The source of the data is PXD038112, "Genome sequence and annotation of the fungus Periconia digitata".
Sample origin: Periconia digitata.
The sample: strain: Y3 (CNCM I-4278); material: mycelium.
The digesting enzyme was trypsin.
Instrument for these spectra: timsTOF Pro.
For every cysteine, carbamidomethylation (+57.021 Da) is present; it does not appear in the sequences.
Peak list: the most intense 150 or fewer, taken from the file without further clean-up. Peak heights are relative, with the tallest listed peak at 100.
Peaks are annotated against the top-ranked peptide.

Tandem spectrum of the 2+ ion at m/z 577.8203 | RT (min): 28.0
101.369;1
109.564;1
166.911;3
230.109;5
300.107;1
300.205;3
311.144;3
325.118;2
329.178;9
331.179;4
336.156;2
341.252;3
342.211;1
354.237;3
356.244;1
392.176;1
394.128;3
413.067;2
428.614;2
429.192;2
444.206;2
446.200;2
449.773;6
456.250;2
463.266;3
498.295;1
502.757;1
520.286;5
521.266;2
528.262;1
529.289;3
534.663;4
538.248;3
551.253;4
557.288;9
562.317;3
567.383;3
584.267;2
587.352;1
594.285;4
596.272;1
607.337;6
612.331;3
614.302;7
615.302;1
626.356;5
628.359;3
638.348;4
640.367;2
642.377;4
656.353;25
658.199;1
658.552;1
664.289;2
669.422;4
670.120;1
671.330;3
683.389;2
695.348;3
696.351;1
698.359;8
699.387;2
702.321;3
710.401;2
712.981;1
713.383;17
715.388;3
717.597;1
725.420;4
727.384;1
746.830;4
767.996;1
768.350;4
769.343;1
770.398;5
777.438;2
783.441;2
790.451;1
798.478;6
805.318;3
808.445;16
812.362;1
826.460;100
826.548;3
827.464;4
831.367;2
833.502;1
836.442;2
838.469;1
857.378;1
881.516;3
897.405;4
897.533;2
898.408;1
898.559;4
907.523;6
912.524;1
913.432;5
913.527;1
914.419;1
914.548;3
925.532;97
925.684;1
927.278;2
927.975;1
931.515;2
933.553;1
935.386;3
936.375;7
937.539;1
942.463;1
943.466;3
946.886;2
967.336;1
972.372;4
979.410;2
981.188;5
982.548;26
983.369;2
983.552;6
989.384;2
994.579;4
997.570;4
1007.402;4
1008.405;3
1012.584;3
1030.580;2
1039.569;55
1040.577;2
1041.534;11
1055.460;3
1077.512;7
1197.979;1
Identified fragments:
| m/z | ion |
|---|---|
| 230.109 | y3 +GGP |
| 329.178 | y4 +V |
| 727.384 | y8 |
| 557.288 | b5 |
| 656.353 | b6 +V |
| 713.383 | b7 +G |
| 826.460 | b8 +I |
| 925.532 | b9 +V |
| 463.266 | b9^2 |
| 982.548 | b10 +G |
| 1039.569 | b11 +G |
| 520.286 | b11^2 |
| 638.348 | b6-H2O |
| 808.445 | b8-H2O |
| 907.523 | b9-H2O |
| 628.359 | a6 |
| 897.533 | a9 |
| 429.192 | int(GELE) |
| 827.464 | b8 13C |
| 983.552 | b10 13C |
| 1040.577 | b11 13C |
ID: KGELEVGIVGGP
Conf.: almost certain, 99%
Modified residues: none
Molecular formula: C51H87N13O17
Calculated mass: 1153.6343 Da
Precursor mass error: -7.1 ppm
Backbone bonds with an ion: 8 of 11
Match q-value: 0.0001
From protein: Proteasome alpha-type subunits domain-containing protein (PDIGIT_LOCUS7254, A0A9W4UE19)
Organism: Periconia digitata
Precursor neutral mass: 1153.626 Da
Peptide ends: one end was not made by the enzyme